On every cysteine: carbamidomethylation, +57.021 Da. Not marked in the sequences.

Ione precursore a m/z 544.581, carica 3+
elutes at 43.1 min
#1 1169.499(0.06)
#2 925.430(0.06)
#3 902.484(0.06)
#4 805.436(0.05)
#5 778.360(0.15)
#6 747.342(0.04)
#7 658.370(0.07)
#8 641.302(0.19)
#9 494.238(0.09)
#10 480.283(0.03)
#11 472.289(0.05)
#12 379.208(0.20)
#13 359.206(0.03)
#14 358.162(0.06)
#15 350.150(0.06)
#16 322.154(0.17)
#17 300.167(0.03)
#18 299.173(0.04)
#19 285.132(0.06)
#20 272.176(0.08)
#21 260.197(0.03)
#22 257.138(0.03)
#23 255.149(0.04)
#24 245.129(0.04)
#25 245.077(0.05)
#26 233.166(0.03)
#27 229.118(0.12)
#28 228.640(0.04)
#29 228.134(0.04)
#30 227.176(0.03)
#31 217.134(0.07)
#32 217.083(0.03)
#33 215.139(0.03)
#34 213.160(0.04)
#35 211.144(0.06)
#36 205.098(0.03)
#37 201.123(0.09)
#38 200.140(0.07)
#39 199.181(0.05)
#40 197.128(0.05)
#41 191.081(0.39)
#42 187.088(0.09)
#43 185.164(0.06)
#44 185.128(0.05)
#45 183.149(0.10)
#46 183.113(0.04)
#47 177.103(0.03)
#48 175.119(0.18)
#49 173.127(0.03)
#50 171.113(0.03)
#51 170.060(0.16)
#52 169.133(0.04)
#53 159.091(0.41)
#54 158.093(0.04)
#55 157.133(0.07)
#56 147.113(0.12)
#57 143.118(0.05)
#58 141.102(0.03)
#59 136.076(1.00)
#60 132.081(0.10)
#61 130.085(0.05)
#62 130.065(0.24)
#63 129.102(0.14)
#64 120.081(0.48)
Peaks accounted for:
120.08 → Imm-F
136.08 → Imm-Y
158.09 → y1-NH3
159.09 → Imm-W
175.12 → y1
177.10 → internal GF-CO
201.12 → internal LD-CO
205.10 → internal GF
217.08 → internal DE-CO
229.12 → internal LD
245.08 → internal DE
257.14 → internal FH-CO
285.13 → internal FH
322.15 → a2
350.15 → b2
358.16 → internal LDE
379.21 → y3
494.24 → y4
641.30 → y5
778.36 → y6
925.43 → y7
1169.50 → y9
Putative peptide: YWLDEFHFDGFR (98%)
Elemental formula: C80H98N18O20
Monoisotopic mass: 1630.7205 Da
Share of listed intensity explained: 55%
Cleavages seen: 8 of 11
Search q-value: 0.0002
Order not shown by the fragments: Y1-W2, D4-E5, G10-F11

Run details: Protein digestion was performed with trypsin. Instrument and fragmentation method: Q Exactive HF, HCD.